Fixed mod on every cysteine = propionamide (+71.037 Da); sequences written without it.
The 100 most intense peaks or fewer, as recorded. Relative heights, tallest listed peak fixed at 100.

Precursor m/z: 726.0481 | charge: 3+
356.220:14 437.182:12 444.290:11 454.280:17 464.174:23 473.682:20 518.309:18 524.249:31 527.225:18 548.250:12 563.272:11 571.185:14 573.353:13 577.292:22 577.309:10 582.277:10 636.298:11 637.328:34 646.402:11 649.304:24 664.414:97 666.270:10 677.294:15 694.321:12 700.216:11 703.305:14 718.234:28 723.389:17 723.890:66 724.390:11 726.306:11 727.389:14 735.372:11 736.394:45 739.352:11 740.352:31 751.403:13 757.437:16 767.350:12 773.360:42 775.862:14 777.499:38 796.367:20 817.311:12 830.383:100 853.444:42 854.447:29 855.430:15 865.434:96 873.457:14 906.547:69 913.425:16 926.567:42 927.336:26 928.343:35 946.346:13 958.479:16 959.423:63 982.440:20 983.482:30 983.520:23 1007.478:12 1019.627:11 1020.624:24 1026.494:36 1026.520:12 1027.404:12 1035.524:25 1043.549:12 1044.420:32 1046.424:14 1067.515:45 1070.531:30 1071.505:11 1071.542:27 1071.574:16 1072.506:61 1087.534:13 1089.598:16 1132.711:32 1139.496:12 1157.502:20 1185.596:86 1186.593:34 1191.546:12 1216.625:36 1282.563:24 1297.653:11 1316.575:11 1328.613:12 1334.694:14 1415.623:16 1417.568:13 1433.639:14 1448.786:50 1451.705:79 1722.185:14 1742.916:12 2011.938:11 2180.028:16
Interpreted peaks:
- 664.414: y6
- 906.547: y8
- 777.499: y7
- 1132.711: y10
- 1044.420: b10
- 927.336: b9-H2O
- 464.174: b9-H2O^2
- 1157.502: b11
- 454.280: y4
- 1139.496: b11-H2O
- 1019.627: y9
Ranked matches:
- SSHCGSNNSVLLELPIGLHK (confidence 90%)
Modified residues: only the fixed ones; Molecular formula: C93H154N28O30S; Calculated monoisotopic mass: 2175.1106 Da; Share of listed intensity explained: 15%; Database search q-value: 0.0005; Protein match: Rho GTPase-activating protein 35 (ARHGAP35, Q9NRY4)

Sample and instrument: organism=Homo sapiens. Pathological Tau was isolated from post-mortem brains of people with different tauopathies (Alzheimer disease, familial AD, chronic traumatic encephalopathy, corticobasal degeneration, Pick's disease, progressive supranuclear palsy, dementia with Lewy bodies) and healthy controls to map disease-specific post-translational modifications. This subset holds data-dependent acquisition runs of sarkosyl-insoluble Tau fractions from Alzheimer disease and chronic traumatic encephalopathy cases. Experimental condition: material: cerebral cortex; clinical group: chronic traumatic encephalopathy; extract: sarkosyl-insoluble fraction. Enzyme: trypsin. Data were collected on timsTOF Pro.